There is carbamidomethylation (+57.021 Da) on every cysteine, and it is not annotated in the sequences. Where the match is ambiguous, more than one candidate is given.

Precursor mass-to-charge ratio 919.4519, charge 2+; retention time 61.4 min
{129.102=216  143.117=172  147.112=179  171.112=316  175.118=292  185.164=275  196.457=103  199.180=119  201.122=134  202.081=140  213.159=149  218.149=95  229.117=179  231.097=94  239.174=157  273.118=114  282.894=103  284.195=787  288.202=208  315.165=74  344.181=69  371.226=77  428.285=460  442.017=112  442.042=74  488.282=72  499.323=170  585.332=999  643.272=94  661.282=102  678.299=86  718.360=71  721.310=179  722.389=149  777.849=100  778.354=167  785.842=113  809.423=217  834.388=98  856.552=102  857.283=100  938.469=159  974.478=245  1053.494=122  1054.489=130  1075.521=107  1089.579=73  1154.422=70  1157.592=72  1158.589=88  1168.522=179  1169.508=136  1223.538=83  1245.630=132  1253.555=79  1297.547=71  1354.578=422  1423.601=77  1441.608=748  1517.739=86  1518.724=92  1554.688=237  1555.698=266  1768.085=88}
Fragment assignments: [(175.118, "y1 +R"), (288.202, "y2 +I"), (488.282, "y4 +AE"), (585.332, "y5 +P"), (722.389, "y6 +H"), (809.423, "y7 +S"), (938.469, "y8 +E"), (1053.494, "y9 +D"), (1168.522, "y10 +D"), (1297.547, "y11 +E"), (1354.578, "y12 +G"), (1441.608, "y13 +S"), (721.310, "y13++"), (1554.688, "y14 +I"), (777.849, "y14++"), (834.388, "y15++ +I"), (171.112, "b2 +GI"), (284.195, "b3 +I"), (1253.555, "b12"), (1423.601, "y13-H2O"), (143.117, "a2"), (201.122, "IS internal"), (371.226, "IISG internal"), (778.354, "y14++ isotope"), (1054.489, "y9 isotope"), (1555.698, "y14 isotope")]
Call: GIIISGEDDESHPAEIR (firm)
Mods: none
Calculated monoisotopic mass: 1836.8854 Da
Matched intensity: 57%
Precursor neutral mass: 1836.889 Da
Order taken from the database: G1-I2, A14-E15

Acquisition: Organism(s): Sparus aurata. Proteins were subjected to digestion with trypsin. Which instrument? Q Exactive.